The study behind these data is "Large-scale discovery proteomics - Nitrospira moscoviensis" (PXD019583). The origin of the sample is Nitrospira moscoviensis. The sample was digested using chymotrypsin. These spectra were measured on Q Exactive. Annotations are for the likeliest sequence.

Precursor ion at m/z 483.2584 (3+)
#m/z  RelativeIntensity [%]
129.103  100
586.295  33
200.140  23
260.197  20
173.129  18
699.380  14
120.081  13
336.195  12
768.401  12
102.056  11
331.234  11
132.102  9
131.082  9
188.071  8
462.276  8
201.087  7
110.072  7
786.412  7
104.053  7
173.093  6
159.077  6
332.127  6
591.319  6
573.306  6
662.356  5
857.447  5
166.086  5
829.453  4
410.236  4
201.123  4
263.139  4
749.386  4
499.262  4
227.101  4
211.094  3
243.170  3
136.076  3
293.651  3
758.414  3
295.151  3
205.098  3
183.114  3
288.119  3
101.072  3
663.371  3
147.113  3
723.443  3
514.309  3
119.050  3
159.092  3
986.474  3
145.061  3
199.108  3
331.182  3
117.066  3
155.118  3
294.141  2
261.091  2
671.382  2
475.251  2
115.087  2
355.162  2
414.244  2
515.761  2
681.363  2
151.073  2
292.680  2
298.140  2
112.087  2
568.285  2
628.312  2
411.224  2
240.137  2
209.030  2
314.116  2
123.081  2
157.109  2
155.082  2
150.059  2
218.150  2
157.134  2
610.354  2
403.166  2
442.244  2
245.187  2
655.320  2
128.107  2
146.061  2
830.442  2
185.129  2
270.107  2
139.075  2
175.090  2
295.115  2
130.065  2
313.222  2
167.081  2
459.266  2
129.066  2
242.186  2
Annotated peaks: 132.102 is y1; 260.197 is y2; 331.234 is y3; 462.276 is y4; 591.319 is y5; 662.356 is y6; 749.386 is y7; 145.061 is b2; 414.244 is b4; 586.295 is b6; 293.651 is b6 2+; 699.380 is b7; 786.412 is b8; 857.447 is b9; 242.186 is y2-H2O; 243.170 is y2-NH3; 313.222 is y3-H2O; 573.306 is y5-H2O; 240.137 is b3-H2O; 568.285 is b6-H2O; 681.363 is b7-H2O; 768.401 is b8-H2O; 117.066 is a2; 671.382 is a7; 758.414 is a8; 829.453 is a9; 270.107 is int. SAE-H2O; 288.119 is int. SAE; 314.116 is int. AEM-H2O; 331.182 is int. MAK; 332.127 is int. AEM; 403.166 is int. AEMA; 442.244 is int. LRGD; 102.056 is imm(E); 104.053 is imm(M); 112.087 is imm(R-NH3)
Putative peptide: SGLRGDLSAEMAKL [0.99]
Mods: none | Share of listed intensity explained: 38% | Cleavages seen: 10 of 13 | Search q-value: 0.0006 | From protein: Putative Outer membrane protein, OmpA/MotB family (NITMOv2_0198, A0A0K2G6R5) | Residues: 256-269 | Protein's organism: Nitrospira moscoviensis | Stretches of unproven order: S1-G2, L3-R4, G5-D6